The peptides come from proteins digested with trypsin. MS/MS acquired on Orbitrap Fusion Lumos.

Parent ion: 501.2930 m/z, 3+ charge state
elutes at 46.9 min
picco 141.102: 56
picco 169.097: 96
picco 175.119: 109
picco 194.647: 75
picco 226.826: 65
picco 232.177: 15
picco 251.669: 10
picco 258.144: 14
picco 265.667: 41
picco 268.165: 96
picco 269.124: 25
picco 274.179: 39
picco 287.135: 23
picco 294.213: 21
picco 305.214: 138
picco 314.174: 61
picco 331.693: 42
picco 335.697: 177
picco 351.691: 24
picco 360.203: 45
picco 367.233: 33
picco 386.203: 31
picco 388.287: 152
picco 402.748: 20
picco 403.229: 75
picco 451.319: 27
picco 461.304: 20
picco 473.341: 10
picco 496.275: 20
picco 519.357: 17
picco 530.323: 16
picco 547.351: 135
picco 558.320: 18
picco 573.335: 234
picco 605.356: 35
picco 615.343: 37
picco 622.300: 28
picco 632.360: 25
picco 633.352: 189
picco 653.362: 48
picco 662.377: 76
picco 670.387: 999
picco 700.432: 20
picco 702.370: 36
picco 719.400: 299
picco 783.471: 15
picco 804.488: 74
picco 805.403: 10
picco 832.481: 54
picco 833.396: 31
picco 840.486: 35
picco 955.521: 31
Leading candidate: NK[TMTpro]DGIPAVVER, near certain
Mods: a TMTpro tag on K2; Chemical formula: C59[13C]7H113N17[15N]2O20; Mass error: -0.9 ppm; Neutral mass: 1500.857 Da
Ion assignments:
m/z 175.119: y_1
m/z 403.229: y_3
m/z 573.335: y_5
m/z 670.387: y_6
m/z 335.697: y_6^2
m/z 783.471: y_7
m/z 840.486: y_8
m/z 955.521: y_9
m/z 547.351: b_2
m/z 274.179: b_2^2
m/z 662.377: b_3
m/z 331.693: b_3^2
m/z 719.400: b_4
m/z 360.203: b_4^2
m/z 832.481: b_5
m/z 287.135: y_2-NH3
m/z 386.203: y_3-NH3
m/z 653.362: y_6-NH3
m/z 530.323: b_2-NH3
m/z 265.667: b_2-NH3^2
m/z 702.370: b_4-NH3
m/z 351.691: b_4-NH3^2
m/z 519.357: a_2
m/z 804.488: a_5
m/z 141.102: internal PA-CO
m/z 169.097: internal PA
m/z 268.165: internal GIP
m/z 367.233: internal PAVV
m/z 496.275: internal PAVVE
m/z 605.356: internal K[TMTpro]DG
m/z 305.214: whole tag